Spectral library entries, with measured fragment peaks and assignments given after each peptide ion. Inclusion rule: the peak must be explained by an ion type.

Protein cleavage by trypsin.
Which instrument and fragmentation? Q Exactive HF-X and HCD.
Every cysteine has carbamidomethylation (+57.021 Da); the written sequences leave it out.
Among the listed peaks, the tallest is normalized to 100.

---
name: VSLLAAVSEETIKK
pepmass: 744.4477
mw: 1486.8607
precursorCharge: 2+
m_z: [129.104, 130.088, 147.115, 159.115, 187.111, 275.210, 282.185, 300.195, 555.360, 651.392, 694.909, 834.468, 933.537, 986.563, 1004.574, 1075.612, 1188.700]
intensity: [67, 29, 79, 15, 24, 15, 95, 42, 18, 16, 16, 65, 54, 12, 76, 100, 29]
annotation: ["y1-H2O", "y1-NH3", "y1", "a2", "b2", "y2", "b3-H2O", "b3", "b6", "y12^2", "y13^2", "y7", "y8", "y9-H2O", "y9", "y10", "y11"]
Probability correct: 0.99